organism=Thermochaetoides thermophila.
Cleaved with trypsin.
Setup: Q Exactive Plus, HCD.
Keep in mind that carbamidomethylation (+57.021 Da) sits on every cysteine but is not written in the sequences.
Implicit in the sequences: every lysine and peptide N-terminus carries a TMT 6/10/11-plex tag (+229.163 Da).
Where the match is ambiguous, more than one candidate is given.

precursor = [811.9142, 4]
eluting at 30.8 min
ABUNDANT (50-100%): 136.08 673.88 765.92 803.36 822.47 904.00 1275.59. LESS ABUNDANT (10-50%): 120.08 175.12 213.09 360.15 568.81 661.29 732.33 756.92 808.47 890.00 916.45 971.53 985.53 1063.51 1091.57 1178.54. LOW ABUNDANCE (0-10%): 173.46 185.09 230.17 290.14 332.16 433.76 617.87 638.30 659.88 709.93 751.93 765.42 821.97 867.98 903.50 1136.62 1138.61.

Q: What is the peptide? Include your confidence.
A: EMASMKPLPSIYYPDFIAANQEDR, probability 99%

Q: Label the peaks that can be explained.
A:
175.12: y1 +R
290.14: y2 +D
661.29: y5 +NQE
732.33: y6 +A
803.36: y7 +A
916.45: y8 +I
1063.51: y9 +F
1178.54: y10 +D
1275.59: y11 +P
638.30: y11++
1136.62: b6
568.81: b6++
673.88: b8++ +PL
765.92: b10++ +PS
822.47: b11++ +I
904.00: b12++ +Y
985.53: b13++ +Y
1091.57: b15++ +PD
756.92: b10-H2O++
185.09: int. PS
213.09: int. PD
360.15: int. PDF
120.08: immonium F
136.08: immonium Y
230.17: tag ion

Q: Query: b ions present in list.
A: b6, b8, b10, b11, b12, b13 and b15.

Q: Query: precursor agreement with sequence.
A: The error is -2.3 ppm, given a calculated m/z of 811.9160.

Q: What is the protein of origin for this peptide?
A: inositol-3-phosphate synthase (CTHT_0052500, G0SDP4, Chaetomium thermophilum), residues 204 to 227.